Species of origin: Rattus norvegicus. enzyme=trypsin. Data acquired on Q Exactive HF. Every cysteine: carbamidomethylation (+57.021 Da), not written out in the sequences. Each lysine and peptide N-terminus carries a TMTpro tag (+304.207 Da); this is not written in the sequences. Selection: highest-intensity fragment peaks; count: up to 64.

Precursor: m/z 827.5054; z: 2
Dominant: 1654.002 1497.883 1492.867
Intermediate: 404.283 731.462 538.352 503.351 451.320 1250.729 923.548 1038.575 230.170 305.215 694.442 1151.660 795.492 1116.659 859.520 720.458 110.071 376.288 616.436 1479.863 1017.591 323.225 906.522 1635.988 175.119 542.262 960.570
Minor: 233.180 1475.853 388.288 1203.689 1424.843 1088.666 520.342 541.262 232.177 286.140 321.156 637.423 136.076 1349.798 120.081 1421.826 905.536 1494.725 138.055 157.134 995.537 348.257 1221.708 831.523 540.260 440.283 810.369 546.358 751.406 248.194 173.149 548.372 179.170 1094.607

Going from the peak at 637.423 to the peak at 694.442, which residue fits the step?
Here the gap is 57.019, a match for glycine (G) with its residue mass of 57.021.

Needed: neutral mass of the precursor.
The neutral mass is 1652.996 Da, from (m/z − 1.00728) × 2.

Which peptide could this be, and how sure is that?
1. VVLDQTGVSK (prob. 99%)

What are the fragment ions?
{"451.320": "y1", "538.352": "y2", "637.423": "y3", "694.442": "y4", "795.492": "y5", "923.548": "y6", "1038.575": "y7", "1151.660": "y8", "1250.729": "y9", "404.283": "b1", "503.351": "b2", "616.436": "b3", "731.462": "b4", "859.520": "b5", "960.570": "b6", "1017.591": "b7", "1116.659": "b8", "1203.689": "b9", "520.342": "y2-H2O", "905.536": "y6-H2O", "906.522": "y6-NH3", "376.288": "a1", "831.523": "a5", "1088.666": "a8", "1654.002": "p", "305.215": "whole tag"}